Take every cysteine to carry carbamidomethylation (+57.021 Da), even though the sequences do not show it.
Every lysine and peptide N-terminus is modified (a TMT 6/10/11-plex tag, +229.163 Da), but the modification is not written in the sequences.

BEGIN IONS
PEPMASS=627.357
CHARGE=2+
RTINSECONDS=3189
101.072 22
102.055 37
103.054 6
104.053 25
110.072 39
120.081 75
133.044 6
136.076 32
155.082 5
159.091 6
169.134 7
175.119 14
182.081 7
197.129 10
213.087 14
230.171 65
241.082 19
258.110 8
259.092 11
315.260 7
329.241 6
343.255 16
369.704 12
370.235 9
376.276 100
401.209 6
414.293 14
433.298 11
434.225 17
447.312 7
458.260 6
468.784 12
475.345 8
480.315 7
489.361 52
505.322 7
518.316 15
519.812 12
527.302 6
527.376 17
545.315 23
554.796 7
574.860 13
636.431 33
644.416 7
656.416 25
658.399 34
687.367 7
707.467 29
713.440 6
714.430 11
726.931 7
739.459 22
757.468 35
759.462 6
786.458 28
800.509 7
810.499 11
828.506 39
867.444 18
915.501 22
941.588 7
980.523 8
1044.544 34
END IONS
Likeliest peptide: LALETALMY
Confidence: almost certain, 99%
Intensity explained: 31%
Bond coverage: 8 of 8
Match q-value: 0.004
Taxon: Homo sapiens
Neutral mass: 1252.699 Da
Termini: one end was not made by the enzyme
What each peak is: 182.081 = y1 +Y, 343.255 = b1 +L, 414.293 = b2 +A, 527.376 = b3 +L, 656.416 = b4 +E, 757.468 = b5 +T, 828.506 = b6 +A, 941.588 = b7 +L, 739.459 = b5-H2O, 810.499 = b6-H2O, 315.260 = a1, 800.509 = a6, 102.055 = Imm-E, 104.053 = Imm-M, 136.076 = Imm-Y, 230.171 = intact tag

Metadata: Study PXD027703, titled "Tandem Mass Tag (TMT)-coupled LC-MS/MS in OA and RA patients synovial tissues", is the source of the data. The sample is from Homo sapiens. Sample conditions: run type: fraction series; material: synovial tissue; mixed groups: rheumatoid arthritis pools and osteoarthritis pools; extract: high pH reversed-phase peptide fraction. Peptides were produced with trypsin as the protease. Instrument used: Q Exactive. Fragmentation used: HCD.